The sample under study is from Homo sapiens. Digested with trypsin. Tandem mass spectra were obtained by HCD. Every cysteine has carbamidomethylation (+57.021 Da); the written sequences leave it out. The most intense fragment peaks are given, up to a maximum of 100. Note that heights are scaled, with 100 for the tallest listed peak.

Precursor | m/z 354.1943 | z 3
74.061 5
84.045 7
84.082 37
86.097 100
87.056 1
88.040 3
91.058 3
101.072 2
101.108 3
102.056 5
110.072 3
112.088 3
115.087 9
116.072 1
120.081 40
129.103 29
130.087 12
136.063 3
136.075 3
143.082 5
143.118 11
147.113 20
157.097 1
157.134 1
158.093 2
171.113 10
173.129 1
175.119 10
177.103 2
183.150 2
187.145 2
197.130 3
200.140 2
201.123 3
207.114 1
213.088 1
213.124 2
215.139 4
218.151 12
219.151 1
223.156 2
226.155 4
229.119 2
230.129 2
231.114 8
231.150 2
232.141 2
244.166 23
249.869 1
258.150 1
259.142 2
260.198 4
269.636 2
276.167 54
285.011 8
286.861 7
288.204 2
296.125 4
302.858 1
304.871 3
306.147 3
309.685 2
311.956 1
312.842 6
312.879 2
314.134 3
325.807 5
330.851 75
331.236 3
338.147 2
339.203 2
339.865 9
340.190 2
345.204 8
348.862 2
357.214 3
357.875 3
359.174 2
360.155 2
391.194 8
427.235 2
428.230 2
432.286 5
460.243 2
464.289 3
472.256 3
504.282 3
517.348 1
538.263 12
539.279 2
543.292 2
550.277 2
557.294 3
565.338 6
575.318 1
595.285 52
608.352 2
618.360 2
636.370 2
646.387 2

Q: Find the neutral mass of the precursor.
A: The expression (m/z − 1.00728) × 3 evaluates to 1059.561 Da.

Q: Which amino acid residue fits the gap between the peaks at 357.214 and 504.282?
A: A difference of 147.068 is observed; it matches phenylalanine (F), residue mass 147.068.

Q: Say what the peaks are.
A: 147.113 [y1], 74.061 [y1(2+)], 244.166 [y2], 460.243 [y4], 557.294 [y5], 357.214 [b3], 504.282 [b4], 129.103 [y1-18], 130.087 [y1-17], 226.155 [y2-18], 539.279 [y5-18], 339.203 [b3-18], 340.190 [b3-17], 101.108 [a1], 84.045 [imm(E-18)], 84.082 [imm(K-17)], 88.040 [imm(D)], 102.056 [imm(E)], 120.081 [imm(F)]

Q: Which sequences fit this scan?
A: KVEFPTDPK (0.95)

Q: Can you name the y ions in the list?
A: y1, y2, y4 and y5.